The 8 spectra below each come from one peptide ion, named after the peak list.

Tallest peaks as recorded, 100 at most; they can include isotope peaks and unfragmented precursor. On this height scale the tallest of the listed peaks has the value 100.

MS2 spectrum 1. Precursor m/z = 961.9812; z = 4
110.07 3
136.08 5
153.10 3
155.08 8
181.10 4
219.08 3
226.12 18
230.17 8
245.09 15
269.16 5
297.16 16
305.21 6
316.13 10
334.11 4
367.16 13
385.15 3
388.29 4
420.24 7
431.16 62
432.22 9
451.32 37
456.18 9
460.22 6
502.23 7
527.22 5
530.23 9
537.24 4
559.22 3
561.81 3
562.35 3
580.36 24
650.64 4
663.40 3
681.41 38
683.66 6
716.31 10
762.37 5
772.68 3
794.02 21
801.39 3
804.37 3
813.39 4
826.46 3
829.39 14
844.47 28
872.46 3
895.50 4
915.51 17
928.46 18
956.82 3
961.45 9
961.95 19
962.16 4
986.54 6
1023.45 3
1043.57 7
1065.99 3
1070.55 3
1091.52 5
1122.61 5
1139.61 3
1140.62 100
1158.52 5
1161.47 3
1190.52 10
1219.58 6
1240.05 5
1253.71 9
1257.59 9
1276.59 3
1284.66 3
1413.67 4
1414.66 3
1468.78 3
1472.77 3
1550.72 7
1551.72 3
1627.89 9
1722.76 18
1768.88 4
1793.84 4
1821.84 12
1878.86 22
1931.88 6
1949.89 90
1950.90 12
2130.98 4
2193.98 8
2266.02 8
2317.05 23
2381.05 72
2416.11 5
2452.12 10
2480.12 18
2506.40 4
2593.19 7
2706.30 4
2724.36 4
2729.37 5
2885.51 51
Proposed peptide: [+304.2071]-DC[+45.9877]FIVYQGHHGDVGAPM[+15.9949]ADVILPGAAYTEK[+304.2071] [very likely, 90%]
Fragment ions: 110.07 -> imm(H) | 136.08 -> imm(Y) | 155.08 -> int PG | 219.08 -> int M[+15.9949]A | 226.12 -> int GAP | 245.09 -> int PM[+15.9949] | 297.16 -> int PGAA | 305.21 -> cleaved tag | 316.13 -> int APM[+15.9949] | 334.11 -> int M[+15.9949]AD | 420.24 -> b1 | 431.16 -> int PM[+15.9949]AD | 451.32 -> y1 | 460.22 -> int PGAAY | 530.23 -> int PM[+15.9949]ADV | 561.81 -> y8-H2O++ | 562.35 -> y2-H2O | 580.36 -> y2 | 650.64 -> b15+++ | 663.40 -> y3-H2O | 681.41 -> y3 | 716.31 -> b3 | 794.02 -> b19+++ | 801.39 -> a4 | 804.37 -> b11++ | 826.46 -> y13++ | 829.39 -> b4 | 844.47 -> y4 | 915.51 -> y5 | 928.46 -> b5 | 986.54 -> y6 | 1043.57 -> y7 | 1091.52 -> b6 | 1122.61 -> y8-H2O | 1140.62 -> y8 | 1190.52 -> b19++ | 1219.58 -> b7 | 1240.05 -> b20++ | 1253.71 -> y9 | 1276.59 -> b8 | 1413.67 -> b9 | 1414.66 -> b9 isotope | 1550.72 -> b10 | 1551.72 -> b10 isotope | 1722.76 -> b12 | 1793.84 -> a13 | 1821.84 -> b13 | 1878.86 -> b14 | 1931.88 -> b15-H2O | 1949.89 -> b15 | 1950.90 -> b15 isotope | 2193.98 -> b17

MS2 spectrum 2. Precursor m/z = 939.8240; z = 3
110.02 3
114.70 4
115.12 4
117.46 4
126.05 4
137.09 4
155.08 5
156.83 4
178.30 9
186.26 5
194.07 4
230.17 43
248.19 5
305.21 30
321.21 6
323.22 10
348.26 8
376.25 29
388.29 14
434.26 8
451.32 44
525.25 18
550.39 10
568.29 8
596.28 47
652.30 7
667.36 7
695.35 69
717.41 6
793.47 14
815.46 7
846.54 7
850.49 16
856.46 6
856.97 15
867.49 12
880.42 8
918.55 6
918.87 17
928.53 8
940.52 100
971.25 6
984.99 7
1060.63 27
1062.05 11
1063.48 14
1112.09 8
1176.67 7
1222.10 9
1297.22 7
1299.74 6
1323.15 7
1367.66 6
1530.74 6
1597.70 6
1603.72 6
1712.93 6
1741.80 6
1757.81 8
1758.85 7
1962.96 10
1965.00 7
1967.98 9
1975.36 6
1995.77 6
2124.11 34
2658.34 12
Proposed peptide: [+304.2071]-AC[+45.9877]AVPGQEGPPERDPLGPGSTK[+304.2071] [very likely, 90%]
Fragment ions: 155.08 -> int PG | 305.21 -> cleaved tag | 348.26 -> a1 | 376.25 -> b1 | 451.32 -> y1 | 525.25 -> b2 | 568.29 -> a3 | 596.28 -> b3 | 667.36 -> a4 | 695.35 -> b4 | 793.47 -> y5 | 850.49 -> y6 | 856.46 -> y14++ | 1060.63 -> y8 | 1062.05 -> y18++ | 1757.81 -> b14 | 1967.98 -> b16

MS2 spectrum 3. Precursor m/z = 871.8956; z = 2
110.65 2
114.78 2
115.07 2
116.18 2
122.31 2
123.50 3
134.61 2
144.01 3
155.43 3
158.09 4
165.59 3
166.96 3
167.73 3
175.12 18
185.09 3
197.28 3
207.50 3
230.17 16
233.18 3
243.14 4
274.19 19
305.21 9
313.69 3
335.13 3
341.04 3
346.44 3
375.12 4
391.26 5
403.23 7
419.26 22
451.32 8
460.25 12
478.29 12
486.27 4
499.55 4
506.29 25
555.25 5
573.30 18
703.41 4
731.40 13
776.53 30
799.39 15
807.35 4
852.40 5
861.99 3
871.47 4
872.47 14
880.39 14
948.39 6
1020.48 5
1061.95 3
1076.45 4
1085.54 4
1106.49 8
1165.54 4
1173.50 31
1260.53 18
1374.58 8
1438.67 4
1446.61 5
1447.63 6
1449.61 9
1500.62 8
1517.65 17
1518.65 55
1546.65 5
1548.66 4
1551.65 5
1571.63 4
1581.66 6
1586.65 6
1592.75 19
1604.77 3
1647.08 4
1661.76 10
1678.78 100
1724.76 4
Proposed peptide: [+304.2071]-NSPQC[+45.9877]PESM[+15.9949]EVR [very likely, 90%]
Fragment ions: 158.09 -> y1-NH3 | 175.12 -> y1 | 274.19 -> y2 | 305.21 -> cleaved tag | 375.12 -> int PQC[+45.9877] | 391.26 -> a1 | 403.23 -> y3 | 419.26 -> b1 | 478.29 -> a2 | 486.27 -> y4-CH4SO | 506.29 -> b2 | 573.30 -> y5-CH4SO | 703.41 -> a4 | 731.40 -> b4 | 799.39 -> y7-CH4SO | 852.40 -> a5 | 880.39 -> b5 | 948.39 -> y8-CH4SO | 1076.45 -> y9-CH4SO | 1106.49 -> b7 | 1173.50 -> y10-CH4SO | 1260.53 -> y11-CH4SO | 1551.65 -> b11-NH3

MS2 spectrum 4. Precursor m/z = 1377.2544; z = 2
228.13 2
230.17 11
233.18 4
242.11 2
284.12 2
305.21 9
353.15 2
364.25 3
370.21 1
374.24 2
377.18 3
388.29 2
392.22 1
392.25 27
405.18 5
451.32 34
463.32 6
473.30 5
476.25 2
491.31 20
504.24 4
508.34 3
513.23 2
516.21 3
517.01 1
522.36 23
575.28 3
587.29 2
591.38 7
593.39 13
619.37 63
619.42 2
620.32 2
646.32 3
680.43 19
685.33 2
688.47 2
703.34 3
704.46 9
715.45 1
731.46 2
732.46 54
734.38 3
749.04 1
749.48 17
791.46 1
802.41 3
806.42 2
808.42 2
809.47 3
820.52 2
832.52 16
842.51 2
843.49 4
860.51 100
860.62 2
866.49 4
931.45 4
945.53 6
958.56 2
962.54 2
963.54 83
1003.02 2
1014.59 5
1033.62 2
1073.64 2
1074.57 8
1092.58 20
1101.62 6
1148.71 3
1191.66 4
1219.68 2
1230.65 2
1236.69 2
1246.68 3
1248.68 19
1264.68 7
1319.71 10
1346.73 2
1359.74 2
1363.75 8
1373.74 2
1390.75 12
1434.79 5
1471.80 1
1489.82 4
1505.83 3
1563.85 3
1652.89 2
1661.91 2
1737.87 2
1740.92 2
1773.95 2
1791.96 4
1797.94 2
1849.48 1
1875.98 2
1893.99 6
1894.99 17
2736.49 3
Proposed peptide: (tmtpro)-SVQLQPGSYVAAGVEPGESAAK(tmtpro) [near certain, 99%]
Fragment ions: 228.13 -> int VQ | 242.11 -> int PGS | 284.12 -> int EPG | 305.21 -> cleaved tag | 364.25 -> a1 | 370.21 -> int QLQ | 392.25 -> b1 | 405.18 -> int PGSY | 451.32 -> y1 | 463.32 -> a2 | 473.30 -> b2-H2O | 491.31 -> b2 | 504.24 -> int PGSYV | 513.23 -> int PGESAA | 522.36 -> y2 | 575.28 -> int PGSYVA | 591.38 -> a3 | 593.39 -> y3 | 619.37 -> b3 | 680.43 -> y4 | 704.46 -> a4 | 732.46 -> b4 | 791.46 -> y5-H2O | 809.47 -> y5 | 832.52 -> a5 | 842.51 -> b5-H2O | 843.49 -> b5-NH3 | 860.51 -> b5 | 866.49 -> y6 | 945.53 -> y7-H2O | 963.54 -> y7 | 1003.02 -> y18-NH3++ | 1014.59 -> b7 | 1074.57 -> y8-H2O | 1092.58 -> y8 | 1101.62 -> b8 | 1191.66 -> y9 | 1230.65 -> y10-H2O | 1236.69 -> a9 | 1246.68 -> b9-H2O | 1248.68 -> y10 | 1264.68 -> b9 | 1319.71 -> y11 | 1346.73 -> b10-NH3 | 1363.75 -> b10 | 1390.75 -> y12 | 1434.79 -> b11 | 1471.80 -> y13-H2O | 1489.82 -> y13 | 1505.83 -> b12 | 1652.89 -> y14 | 1661.91 -> b14 | 1875.98 -> y17-H2O | 1893.99 -> y17

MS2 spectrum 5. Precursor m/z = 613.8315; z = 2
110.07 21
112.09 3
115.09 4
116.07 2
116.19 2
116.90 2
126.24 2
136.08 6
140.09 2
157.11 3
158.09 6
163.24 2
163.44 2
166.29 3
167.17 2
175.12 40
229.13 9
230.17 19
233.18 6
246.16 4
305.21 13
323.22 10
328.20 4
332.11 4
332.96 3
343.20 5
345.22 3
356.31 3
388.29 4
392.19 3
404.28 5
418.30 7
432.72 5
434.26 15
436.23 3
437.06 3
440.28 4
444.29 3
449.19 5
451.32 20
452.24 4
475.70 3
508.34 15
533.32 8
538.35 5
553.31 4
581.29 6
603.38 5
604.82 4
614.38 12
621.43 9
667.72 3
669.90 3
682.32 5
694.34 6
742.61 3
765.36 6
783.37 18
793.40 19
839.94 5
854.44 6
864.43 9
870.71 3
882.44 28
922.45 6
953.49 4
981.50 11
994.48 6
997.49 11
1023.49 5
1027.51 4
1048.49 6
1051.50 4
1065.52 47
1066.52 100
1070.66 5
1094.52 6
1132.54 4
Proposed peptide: [+304.2071]-EVC[+45.9877]TVVAR [very likely, 90%]
Fragment ions: 112.09 -> imm(R-NH3) | 157.11 -> y1-H2O | 158.09 -> y1-NH3 | 175.12 -> y1 | 229.13 -> y2-NH3 | 246.16 -> y2 | 305.21 -> cleaved tag | 328.20 -> y3-NH3 | 345.22 -> y3 | 434.26 -> b1 | 444.29 -> y4 | 449.19 -> int VC[+45.9877]TV | 533.32 -> b2 | 604.82 -> p-H2O++ | 682.32 -> b3 | 694.34 -> y6 | 765.36 -> b4-H2O | 783.37 -> b4 | 793.40 -> y7 | 854.44 -> a5 | 864.43 -> b5-H2O | 882.44 -> b5 | 981.50 -> b6

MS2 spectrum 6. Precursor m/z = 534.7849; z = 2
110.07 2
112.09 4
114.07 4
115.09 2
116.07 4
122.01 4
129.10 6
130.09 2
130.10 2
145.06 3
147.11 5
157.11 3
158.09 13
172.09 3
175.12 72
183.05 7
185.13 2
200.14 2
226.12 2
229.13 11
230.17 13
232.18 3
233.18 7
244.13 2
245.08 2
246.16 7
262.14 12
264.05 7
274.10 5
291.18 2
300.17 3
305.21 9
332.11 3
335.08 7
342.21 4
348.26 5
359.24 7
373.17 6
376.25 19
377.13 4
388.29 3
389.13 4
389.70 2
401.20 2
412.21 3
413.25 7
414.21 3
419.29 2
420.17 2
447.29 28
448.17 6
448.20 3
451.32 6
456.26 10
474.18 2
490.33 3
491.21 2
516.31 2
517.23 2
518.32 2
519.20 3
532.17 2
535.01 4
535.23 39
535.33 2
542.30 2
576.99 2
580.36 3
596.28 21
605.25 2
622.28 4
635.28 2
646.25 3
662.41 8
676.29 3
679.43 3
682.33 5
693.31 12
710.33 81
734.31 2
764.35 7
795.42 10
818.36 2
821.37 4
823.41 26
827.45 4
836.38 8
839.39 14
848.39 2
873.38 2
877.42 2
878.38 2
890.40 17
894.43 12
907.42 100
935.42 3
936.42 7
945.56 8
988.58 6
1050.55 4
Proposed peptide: [+304.2071]-AAC[+45.9877]NLAR [very likely, 90%]
Fragment ions: 112.09 -> imm(R-NH3) | 157.11 -> y1-H2O | 158.09 -> y1-NH3 | 175.12 -> y1 | 185.13 -> int LA | 229.13 -> y2-NH3 | 246.16 -> y2 | 264.05 -> int C[+45.9877]N | 305.21 -> cleaved tag | 335.08 -> int AC[+45.9877]N | 342.21 -> y3-NH3 | 348.26 -> a1 | 359.24 -> y3 | 376.25 -> b1 | 377.13 -> int C[+45.9877]NL | 419.29 -> a2 | 447.29 -> b2 | 448.17 -> int AC[+45.9877]NL | 456.26 -> y4-NH3 | 596.28 -> b3 | 605.25 -> y5-NH3 | 622.28 -> y5 | 676.29 -> y6-NH3 | 682.33 -> a4 | 693.31 -> y6 | 710.33 -> b4 | 795.42 -> a5 | 823.41 -> b5 | 877.42 -> b6-NH3

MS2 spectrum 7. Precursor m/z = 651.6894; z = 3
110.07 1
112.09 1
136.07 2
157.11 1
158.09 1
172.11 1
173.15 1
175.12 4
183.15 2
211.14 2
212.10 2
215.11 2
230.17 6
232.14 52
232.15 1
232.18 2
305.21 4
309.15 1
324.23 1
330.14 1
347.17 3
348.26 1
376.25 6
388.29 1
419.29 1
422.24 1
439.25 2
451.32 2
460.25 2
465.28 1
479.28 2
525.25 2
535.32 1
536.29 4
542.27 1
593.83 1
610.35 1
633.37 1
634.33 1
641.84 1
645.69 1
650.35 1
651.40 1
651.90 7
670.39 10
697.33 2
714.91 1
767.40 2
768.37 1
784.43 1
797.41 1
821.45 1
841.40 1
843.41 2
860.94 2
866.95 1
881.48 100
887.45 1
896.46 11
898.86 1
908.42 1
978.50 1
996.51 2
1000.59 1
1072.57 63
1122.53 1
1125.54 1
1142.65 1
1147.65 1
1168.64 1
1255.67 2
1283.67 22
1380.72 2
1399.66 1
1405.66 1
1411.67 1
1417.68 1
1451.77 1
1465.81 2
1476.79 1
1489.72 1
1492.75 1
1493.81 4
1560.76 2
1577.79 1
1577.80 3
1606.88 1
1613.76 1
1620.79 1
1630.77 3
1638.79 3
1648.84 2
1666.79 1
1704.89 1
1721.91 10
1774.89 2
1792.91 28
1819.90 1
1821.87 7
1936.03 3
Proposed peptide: [+304.2071]-AC[+45.9877]K[+304.2071]DPNPIIDGR [very likely, 90%]
Fragment ions: 112.09 -> imm(R-NH3) | 157.11 -> y1-H2O | 158.09 -> y1-NH3 | 175.12 -> y1 | 183.15 -> int PI-CO | 211.14 -> int PI | 212.10 -> int PN | 215.11 -> y2-NH3 | 232.14 -> y2 | 305.21 -> cleaved tag | 309.15 -> int PNP | 324.23 -> int PII | 330.14 -> y3-NH3 | 347.17 -> y3 | 348.26 -> a1 | 376.25 -> b1 | 422.24 -> int PNPI | 439.25 -> int PIID | 460.25 -> y4 | 479.28 -> b3++ | 525.25 -> b2 | 535.32 -> int PNPII | 645.69 -> p-H2O+++ | 650.35 -> int PNPIID | 670.39 -> y6 | 697.33 -> int C[+45.9877]K[+304.2071]D | 714.91 -> y10++ | 767.40 -> y7-NH3 | 784.43 -> y7 | 881.48 -> y8 | 978.50 -> y9-H2O | 996.51 -> y9 | 1072.57 -> b4 | 1255.67 -> a6 | 1283.67 -> b6 | 1380.72 -> b7 | 1465.81 -> a8 | 1476.79 -> b8-NH3 | 1493.81 -> b8 | 1577.80 -> y11 | 1606.88 -> b9 | 1704.89 -> b10-NH3 | 1721.91 -> b10

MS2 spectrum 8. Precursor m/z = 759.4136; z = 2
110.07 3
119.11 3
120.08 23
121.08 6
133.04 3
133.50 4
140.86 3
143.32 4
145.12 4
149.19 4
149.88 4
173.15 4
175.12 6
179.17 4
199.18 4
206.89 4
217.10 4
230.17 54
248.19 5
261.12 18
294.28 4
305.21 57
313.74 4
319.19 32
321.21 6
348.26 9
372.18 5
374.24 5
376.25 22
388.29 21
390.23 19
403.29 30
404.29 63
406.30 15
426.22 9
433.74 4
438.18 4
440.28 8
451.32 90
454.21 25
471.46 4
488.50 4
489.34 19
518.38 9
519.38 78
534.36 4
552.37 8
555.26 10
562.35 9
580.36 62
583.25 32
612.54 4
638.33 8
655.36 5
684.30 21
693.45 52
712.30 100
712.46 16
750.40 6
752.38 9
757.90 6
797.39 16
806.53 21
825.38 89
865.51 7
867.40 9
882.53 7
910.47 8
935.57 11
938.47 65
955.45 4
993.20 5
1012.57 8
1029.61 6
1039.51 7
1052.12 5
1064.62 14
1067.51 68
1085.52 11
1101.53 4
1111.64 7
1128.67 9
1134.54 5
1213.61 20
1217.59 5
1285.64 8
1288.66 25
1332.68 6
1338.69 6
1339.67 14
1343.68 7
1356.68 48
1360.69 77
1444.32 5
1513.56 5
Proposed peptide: [+304.2071]-C[+45.9877]EELLEK[+304.2071] [very likely, 85%] or [+304.2071]-C[+45.9877]EELIEK[+304.2071] [long shot, 5%]
The I/L forms fit the peaks equally well.
Fragment ions for the first candidate: 305.21 -> cleaved tag | 372.18 -> int EEL | 426.22 -> a1 | 451.32 -> y1 | 454.21 -> b1 | 555.26 -> a2 | 562.35 -> y2-H2O | 580.36 -> y2 | 583.25 -> b2 | 684.30 -> a3 | 693.45 -> y3 | 712.30 -> b3 | 750.40 -> p-H2O++ | 797.39 -> a4 | 806.53 -> y4 | 825.38 -> b4 | 910.47 -> a5 | 935.57 -> y5 | 938.47 -> b5 | 1039.51 -> a6 | 1064.62 -> y6 | 1067.51 -> b6

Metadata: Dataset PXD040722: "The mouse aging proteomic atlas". Species sampled: Mus musculus. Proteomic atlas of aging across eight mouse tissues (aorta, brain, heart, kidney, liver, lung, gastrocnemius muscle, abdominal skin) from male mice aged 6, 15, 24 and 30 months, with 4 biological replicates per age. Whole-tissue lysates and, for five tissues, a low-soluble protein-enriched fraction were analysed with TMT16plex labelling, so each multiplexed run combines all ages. The proteins underwent trypsin digestion. Tandem mass spectra were obtained on Orbitrap Fusion Lumos.